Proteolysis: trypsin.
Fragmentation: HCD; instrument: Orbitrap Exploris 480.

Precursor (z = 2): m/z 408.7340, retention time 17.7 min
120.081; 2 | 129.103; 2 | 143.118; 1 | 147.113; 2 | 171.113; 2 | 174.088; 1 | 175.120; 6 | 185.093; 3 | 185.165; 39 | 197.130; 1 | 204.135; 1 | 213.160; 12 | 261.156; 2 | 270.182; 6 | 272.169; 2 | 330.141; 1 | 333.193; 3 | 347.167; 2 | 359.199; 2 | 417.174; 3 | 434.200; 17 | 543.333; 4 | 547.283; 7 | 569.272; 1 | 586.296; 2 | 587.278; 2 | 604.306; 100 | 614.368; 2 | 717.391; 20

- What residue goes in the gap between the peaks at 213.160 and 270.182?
  Here the gap is 57.022, a match for glycine (G) with its residue mass of 57.021.

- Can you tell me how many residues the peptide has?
  A total of 8 residues.

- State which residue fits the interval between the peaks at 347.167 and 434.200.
  A residue mass of 87.032, that of serine (S), matches the observed gap of 87.033.

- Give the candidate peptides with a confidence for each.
  VLGLSGDR, 99%

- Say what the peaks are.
  175.12 (y1 +R); 347.17 (y3 +GD); 434.20 (y4 +S); 547.28 (y5 +L); 604.31 (y6 +G); 717.39 (y7 +L); 359.20 (y7++); 213.16 (b2 +VL); 270.18 (b3 +G); 330.14 (y3-NH3); 417.17 (y4-NH3); 586.30 (y6-H2O); 587.28 (y6-NH3); 185.17 (a2); 143.12 (internal-LG-CO); 171.11 (internal-LG)

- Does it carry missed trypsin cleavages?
  Count: 0.

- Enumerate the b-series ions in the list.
  b2 and b3.

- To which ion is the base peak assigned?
  You are looking at y6 at m/z 604.306, which corresponds to the last 6 residues (GLSGDR), charge 1+.

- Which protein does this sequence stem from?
  Tungsten containing formylmethanofuran dehydrogenase, subunit A (fwdA, Q6LXU8, Methanococcus maripaludis), residues 448 to 455.